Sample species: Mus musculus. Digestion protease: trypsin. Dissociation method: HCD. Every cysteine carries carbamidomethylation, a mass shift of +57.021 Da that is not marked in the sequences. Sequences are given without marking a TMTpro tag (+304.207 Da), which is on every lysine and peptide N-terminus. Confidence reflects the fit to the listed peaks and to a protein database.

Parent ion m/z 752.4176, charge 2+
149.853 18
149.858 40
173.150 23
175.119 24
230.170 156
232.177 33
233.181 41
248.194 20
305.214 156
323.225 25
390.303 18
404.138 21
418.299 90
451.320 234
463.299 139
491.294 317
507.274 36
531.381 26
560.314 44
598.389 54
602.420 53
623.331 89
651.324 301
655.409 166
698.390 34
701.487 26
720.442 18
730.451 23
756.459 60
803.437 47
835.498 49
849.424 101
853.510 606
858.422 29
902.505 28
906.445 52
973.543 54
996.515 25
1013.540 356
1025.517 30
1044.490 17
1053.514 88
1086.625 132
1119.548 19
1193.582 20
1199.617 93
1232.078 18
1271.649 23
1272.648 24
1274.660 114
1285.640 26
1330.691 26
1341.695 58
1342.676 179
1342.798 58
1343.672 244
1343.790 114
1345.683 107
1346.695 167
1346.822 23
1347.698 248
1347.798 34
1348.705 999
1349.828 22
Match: WCPTGFK
Probability correct: 99%
Other contenders: none found
Modifications: only the fixed ones | Mass error: +0.4 ppm | Explained intensity: 44% | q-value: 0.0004 | Measured neutral mass: 1502.821 Da | Specificity: one end was not made by the enzyme | Stretches of unproven order: none
Assigned peaks:
305.214: intact tag
451.320: y1
463.299: a1
491.294: b1
507.274: y6^2
598.389: y2
623.331: a2
651.324: b2
655.409: y3
756.459: y4
835.498: y5-H2O
849.424: b4
853.510: y5
906.445: b5
996.515: y6-NH3
1013.540: y6
1025.517: a6
1053.514: b6